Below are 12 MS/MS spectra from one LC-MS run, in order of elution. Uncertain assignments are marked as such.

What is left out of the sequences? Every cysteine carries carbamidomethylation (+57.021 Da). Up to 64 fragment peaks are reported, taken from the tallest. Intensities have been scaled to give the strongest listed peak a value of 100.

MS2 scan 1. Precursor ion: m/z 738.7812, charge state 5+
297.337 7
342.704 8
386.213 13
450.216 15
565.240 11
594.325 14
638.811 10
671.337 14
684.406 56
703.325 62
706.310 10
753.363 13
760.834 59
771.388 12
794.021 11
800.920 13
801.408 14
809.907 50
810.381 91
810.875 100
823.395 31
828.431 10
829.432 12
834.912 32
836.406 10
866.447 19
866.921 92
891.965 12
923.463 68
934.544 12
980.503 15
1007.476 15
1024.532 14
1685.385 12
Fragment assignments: y3 +M[Oxidation]QR = 450.216 | y4 +D = 565.240 | y10++ = 638.811 | y11++ +E = 703.325 | y12++ +D = 760.834 | y13++ +V = 810.381 | y14++ +L = 866.921 | y15++ +L = 923.463 | b14++ = 753.363 | b15++ +L = 809.907 | b16++ +I = 866.447 | y14-CH4SO++ = 834.912 | b6-H2O = 594.325 | b15-NH3++ = 801.408 | y13++ 13C = 810.875
Possible peptides:
1. ELAQGITSNHPEVELIILLVDERPEEVTDM[Oxidation]QR (90%)
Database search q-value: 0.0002; Measured neutral mass: 3688.870 Da

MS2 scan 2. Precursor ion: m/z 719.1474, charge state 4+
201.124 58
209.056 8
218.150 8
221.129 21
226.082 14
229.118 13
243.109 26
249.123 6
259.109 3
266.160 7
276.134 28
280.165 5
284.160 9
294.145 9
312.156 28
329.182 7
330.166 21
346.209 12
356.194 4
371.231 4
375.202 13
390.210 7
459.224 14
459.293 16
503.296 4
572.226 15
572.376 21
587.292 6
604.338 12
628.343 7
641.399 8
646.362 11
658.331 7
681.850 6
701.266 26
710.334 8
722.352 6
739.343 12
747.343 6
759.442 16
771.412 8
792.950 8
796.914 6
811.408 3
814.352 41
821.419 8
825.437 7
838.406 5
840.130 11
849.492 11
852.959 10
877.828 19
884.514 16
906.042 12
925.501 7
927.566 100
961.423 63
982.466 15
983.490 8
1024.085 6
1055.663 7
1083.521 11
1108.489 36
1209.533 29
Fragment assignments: y3 +SQR = 390.210 | y4 +L = 503.296 | y5 +T = 604.338 | y8 +PII = 927.566 | y9 +K = 1055.663 | y14++ = 792.950 | y15++ +L = 849.492 | y16++ +L = 906.042 | y18++ +HV = 1024.085 | y22+++ = 840.130 | y23+++ +I = 877.828 | b2 +NQ = 243.109 | b3 +I = 356.194 | b2-NH3 = 226.082 | int. LSQ = 329.182
Possible peptides:
1. NQIDNLEHVLLASFSHKPIITLSQR (90%)
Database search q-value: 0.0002; Measured neutral mass: 2872.560 Da

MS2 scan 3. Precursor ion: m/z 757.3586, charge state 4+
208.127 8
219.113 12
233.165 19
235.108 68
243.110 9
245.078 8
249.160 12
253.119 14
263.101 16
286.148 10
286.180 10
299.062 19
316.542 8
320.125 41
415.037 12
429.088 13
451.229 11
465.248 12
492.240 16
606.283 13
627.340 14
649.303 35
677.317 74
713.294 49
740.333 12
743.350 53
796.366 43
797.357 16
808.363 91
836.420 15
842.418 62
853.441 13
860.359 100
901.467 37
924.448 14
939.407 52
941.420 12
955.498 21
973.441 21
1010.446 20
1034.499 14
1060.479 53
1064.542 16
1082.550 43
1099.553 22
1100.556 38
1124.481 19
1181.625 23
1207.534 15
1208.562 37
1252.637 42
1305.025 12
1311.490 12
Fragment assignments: y3 +FER = 451.229 | y5 +DM[Oxidation] = 713.294 | y6 +F = 860.359 | y7 +L = 973.441 | y8 +S = 1060.479 | y9 +F = 1207.534 | b6 = 743.350 | b7 +V = 842.418 | b8 +L = 955.498 | b10 +SG = 1099.553 | y2-H2O = 286.148 | y6-CH4SO = 796.366
Possible peptides:
1. SLYHNQVLSGFAGSTADAFSLFDM[Oxidation]FER (90%)
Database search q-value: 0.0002; Measured neutral mass: 3025.405 Da

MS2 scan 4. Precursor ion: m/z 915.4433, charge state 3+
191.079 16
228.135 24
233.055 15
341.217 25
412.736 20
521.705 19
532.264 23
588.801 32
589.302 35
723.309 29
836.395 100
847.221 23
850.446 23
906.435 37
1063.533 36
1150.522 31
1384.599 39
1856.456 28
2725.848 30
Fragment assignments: y8 = 906.435 | y10 +DE = 1150.522 | y12 +SF = 1384.599 | b6 = 723.309 | b7 +I = 836.395 | b9 +IN = 1063.533 | b9++ = 532.264 | b10++ +L = 588.801 | int. IN = 228.135 | b10++ 13C = 589.302
Possible peptides:
1. HQAEEQIINLIASFDEGLNQM[Oxidation]AEK (90%)
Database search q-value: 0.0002; Measured neutral mass: 2743.308 Da

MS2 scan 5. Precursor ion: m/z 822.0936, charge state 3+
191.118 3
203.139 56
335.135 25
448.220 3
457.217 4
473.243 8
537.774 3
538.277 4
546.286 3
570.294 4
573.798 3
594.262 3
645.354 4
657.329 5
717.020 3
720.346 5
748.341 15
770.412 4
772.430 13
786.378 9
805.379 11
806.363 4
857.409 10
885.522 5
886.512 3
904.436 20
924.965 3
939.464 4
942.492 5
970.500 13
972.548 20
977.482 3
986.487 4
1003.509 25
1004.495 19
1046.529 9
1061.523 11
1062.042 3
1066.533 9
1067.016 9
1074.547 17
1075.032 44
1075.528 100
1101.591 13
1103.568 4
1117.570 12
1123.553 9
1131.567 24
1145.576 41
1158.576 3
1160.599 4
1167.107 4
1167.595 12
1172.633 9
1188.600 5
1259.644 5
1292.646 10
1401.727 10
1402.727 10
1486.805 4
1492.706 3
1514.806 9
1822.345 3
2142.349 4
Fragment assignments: y2 +AL = 203.139 | y7 = 772.430 | y8 +L = 885.522 | y9 +S = 972.548 | y10 +E = 1101.591 | y11 +A = 1172.633 | b3 +NGY = 335.135 | b4 +L = 448.220 | b6 +YH = 748.341 | b8 +GV = 904.436 | b9 +V = 1003.509 | b10 +A = 1074.547 | b10++ = 537.774 | b11 +A = 1145.576 | b12 +F = 1292.646 | b14 +AE = 1492.706 | b17++ +SLR = 924.965 | b19++ +EN = 1046.529 | b20++ +G = 1075.032 | b21++ +I = 1131.567 | b22++ +A = 1167.107 | b5-NH3 = 594.262 | b9-NH3 = 986.487 | b20-NH3++ = 1066.533 | b22-NH3++ = 1158.576 | a6 = 720.346 | int. YHGV = 457.217 | b10++ 13C = 538.277 | b20++ 13C = 1075.528
Possible peptides:
1. NGYLYHGVVAAFAESLRENGIAL (99%)
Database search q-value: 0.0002; Measured neutral mass: 2463.259 Da

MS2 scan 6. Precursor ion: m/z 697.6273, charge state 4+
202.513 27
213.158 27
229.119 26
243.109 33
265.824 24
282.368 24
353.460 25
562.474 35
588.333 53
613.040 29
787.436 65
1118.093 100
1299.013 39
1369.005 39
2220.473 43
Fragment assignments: y6 = 588.333 | y8 +AQ = 787.436 | b2 +VL = 213.158
Possible peptides:
1. VLNQVGLETFVVHHEVAQAQGEVGVK (60%)
Measured neutral mass: 2786.480 Da

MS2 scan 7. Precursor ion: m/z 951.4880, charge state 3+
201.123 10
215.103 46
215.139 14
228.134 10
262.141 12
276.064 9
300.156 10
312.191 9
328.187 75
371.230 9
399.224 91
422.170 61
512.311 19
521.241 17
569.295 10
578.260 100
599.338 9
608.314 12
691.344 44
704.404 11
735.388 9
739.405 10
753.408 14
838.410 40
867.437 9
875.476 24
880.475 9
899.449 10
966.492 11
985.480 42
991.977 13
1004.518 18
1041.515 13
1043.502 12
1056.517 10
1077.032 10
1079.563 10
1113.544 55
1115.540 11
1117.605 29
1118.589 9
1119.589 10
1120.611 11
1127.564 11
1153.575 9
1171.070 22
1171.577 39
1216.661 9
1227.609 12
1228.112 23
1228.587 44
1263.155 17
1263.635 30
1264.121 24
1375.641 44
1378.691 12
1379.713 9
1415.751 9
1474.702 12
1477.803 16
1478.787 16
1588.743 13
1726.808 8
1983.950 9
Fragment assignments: y2 +DK = 262.141 | y3 +C = 422.170 | y4 +V = 521.241 | y5 +G = 578.260 | y6 +L = 691.344 | y7 +F = 838.410 | y8 +F = 985.480 | y9 +A = 1056.517 | y10 +G = 1113.544 | y12 +FD = 1375.641 | y13 +V = 1474.702 | y14 +N = 1588.743 | y18++ = 991.977 | y19++ +V = 1041.515 | y20++ +A = 1077.032 | y21++ +T = 1127.564 | y22++ +S = 1171.070 | y23++ +L = 1227.609 | b2 +DV = 215.103 | b3 +I = 328.187 | b4 +A = 399.224 | b5 +L = 512.311 | b6 +S = 599.338 | b15 = 1477.803 | b15++ = 739.405 | b8-H2O = 753.408 | a4 = 371.230 | int. LS = 201.123 | int. AVG = 228.134 | int. CD = 276.064 | y22++ 13C = 1171.577 | y23++ 13C = 1228.112
Possible peptides:
1. DVIALSTAVGLSHNVFDGAFFLGVCDK (90%)
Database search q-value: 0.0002; Measured neutral mass: 2851.442 Da

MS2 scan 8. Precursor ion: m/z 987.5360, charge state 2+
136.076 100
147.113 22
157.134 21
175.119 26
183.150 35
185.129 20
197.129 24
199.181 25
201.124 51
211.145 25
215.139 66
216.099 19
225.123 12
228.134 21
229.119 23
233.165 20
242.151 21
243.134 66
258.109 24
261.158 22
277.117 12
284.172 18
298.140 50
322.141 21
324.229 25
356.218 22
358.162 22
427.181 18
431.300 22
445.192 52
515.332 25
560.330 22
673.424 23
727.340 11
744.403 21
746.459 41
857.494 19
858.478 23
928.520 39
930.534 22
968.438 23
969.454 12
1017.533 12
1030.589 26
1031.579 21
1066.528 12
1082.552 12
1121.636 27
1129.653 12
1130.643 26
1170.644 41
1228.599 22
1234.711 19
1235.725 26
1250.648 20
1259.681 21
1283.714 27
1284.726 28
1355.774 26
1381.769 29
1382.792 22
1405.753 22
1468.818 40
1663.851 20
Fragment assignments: y1 +R = 175.119 | y4 +LNL = 515.332 | y6 +ND = 744.403 | y7 +L = 857.494 | y8 +A = 928.520 | y10 +EL = 1170.644 | y13 +NAL = 1468.818 | b3 +SAY = 322.141 | int. LEL = 356.218 | Y immonium = 136.076
Possible peptides:
1. SAYALNALELALNDLNLR (99%)
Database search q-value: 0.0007; Measured neutral mass: 1973.057 Da

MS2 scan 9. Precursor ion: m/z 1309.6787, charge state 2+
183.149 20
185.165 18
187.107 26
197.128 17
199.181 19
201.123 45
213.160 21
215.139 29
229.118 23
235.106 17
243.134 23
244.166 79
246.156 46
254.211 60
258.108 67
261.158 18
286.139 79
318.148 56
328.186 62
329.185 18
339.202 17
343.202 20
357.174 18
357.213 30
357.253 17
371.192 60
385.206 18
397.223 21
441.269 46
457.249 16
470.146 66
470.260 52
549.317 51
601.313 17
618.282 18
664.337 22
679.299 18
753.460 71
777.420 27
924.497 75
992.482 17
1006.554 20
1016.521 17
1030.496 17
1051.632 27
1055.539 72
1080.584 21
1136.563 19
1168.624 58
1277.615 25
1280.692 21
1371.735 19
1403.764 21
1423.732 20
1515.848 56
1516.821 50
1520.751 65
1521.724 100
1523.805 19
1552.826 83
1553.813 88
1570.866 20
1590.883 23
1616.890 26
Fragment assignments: y2 +PK = 244.166 | y3 +L = 357.253 | y6 +PLW = 753.460 | y10 = 1051.632 | y14 = 1523.805 | b6 = 601.313
Possible peptides:
1. LGMELGLFSFDDEIGAGLPLWLPK (90%)
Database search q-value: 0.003; Measured neutral mass: 2617.343 Da

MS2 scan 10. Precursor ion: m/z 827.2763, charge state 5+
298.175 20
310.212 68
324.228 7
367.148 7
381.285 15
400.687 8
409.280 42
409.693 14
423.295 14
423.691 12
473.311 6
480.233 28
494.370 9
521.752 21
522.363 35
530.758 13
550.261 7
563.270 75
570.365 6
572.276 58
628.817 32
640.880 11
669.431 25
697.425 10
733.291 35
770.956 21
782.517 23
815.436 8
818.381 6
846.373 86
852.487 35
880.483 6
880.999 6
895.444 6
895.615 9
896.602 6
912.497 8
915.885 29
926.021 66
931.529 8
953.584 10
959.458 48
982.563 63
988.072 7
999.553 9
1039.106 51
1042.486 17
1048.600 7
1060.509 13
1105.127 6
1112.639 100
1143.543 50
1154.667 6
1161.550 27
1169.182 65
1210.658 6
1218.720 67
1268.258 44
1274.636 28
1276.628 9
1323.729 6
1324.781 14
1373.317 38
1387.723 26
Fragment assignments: y7 = 912.497 | y10++ +IVR = 640.880 | y11++ +L = 697.425 | y12++ +F = 770.956 | y13++ +Y = 852.487 | y14++ +F = 926.021 | y15++ +I = 982.563 | y16++ +L = 1039.106 | y17++ +F = 1112.639 | y18++ +L = 1169.182 | y19++ +V = 1218.720 | y20++ +V = 1268.258 | y21++ +L = 1324.781 | y22++ +P = 1373.317 | y22+++ = 915.885 | y23+++ +L = 953.584 | b11-CH4SO = 1210.658 | int. PLV = 310.212 | int. LLP = 324.228 | int. PLVV = 409.280 | int. LPLV = 423.295 | int. VLFL = 473.311 | int. PLVVL = 522.363 | int. PLVVLF = 669.431
Possible peptides:
1. [Acetyl]-M[Oxidation]GQTKEIITTLLPLVVLFLIFYFLIVRPQRQQQK (75%)
2. M[Oxidation]GQTK[Acetyl]EIITTLLPLVVLFLIFYFLIVRPQRQQQK (15%)
Same sequence; the site is what is uncertain.
Measured neutral mass: 4131.345 Da

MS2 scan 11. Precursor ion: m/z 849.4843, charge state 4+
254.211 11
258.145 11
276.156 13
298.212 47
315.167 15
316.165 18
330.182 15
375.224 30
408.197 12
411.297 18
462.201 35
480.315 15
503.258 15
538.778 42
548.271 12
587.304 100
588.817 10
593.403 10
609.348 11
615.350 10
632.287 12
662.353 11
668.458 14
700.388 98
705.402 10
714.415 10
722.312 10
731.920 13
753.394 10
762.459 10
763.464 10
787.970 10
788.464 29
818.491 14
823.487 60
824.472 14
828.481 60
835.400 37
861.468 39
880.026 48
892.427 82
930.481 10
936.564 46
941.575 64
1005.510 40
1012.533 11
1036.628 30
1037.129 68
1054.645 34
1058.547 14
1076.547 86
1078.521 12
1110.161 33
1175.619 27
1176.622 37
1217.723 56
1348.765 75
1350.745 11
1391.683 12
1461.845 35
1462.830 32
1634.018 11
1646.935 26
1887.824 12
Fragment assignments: y2 +EK = 276.156 | y3 +V = 375.224 | y5 +PD = 587.304 | y6 +L = 700.388 | y7 +K = 828.481 | y8 +L = 941.575 | y9 +L = 1054.645 | y10 +Y = 1217.723 | y11 +M = 1348.765 | y12 +I = 1461.845 | y13++ +L = 787.970 | y14++ +A = 823.487 | y15++ +L = 880.026 | y16++ +L = 936.564 | y18++ +SL = 1036.628 | y19++ +F = 1110.161 | b3 +SVQ = 315.167 | b4 +M[Oxidation] = 462.201 | b6 +PY = 722.312 | b7 +L = 835.400 | b8 +G = 892.427 | b9 +L = 1005.510 | b10 +A = 1076.547 | b11 +V = 1175.619 | y2-H2O = 258.145 | b10-H2O = 1058.547 | int. LLA = 298.212 | int. IMY = 408.197 | int. LLLA = 411.297 | int. PYLGLA = 615.350 | y18++ 13C = 1037.129 | b11 13C = 1176.622
Possible peptides:
1. SVQM[Oxidation]PYLGLAVFSLLLALIMYLLKLPDVEK at M+1 (90%)
Measured neutral mass: 3393.908 Da (M+1 peak)

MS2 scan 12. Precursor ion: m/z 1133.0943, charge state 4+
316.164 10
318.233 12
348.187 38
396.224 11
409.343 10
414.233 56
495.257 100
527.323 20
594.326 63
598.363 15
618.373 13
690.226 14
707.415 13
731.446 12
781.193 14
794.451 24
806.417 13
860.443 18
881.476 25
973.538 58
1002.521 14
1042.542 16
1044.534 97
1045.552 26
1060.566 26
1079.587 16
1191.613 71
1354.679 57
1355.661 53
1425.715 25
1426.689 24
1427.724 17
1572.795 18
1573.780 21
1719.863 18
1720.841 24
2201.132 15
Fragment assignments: y3 +NSK = 348.187 | y4 +F = 495.257 | y5 +V = 594.326 | y6 +I = 707.415 | y7 +S = 794.451 | y8 +S = 881.476 | y9 +Y = 1044.534 | y10 +F = 1191.613 | y11 +Y = 1354.679 | y12 +A = 1425.715 | y13 +F = 1572.795 | y14 +F = 1719.863 | b4 = 414.233 | b5 +I = 527.323 | b6 +A = 598.363 | b8 +DF = 860.443 | b9 +L = 973.538 | b10 +S = 1060.566 | b4-H2O = 396.224 | b10-H2O = 1042.542
Possible peptides:
1. TLQAIADFLSPQGYAYNILMFLLIIFFAYFYSSIVFNSK (90%)
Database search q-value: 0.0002; Measured neutral mass: 4528.348 Da

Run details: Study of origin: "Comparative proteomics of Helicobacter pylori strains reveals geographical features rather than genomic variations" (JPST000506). Conditions of this sample: organism: Helicobacter pylori. The digest was prepared with trypsin.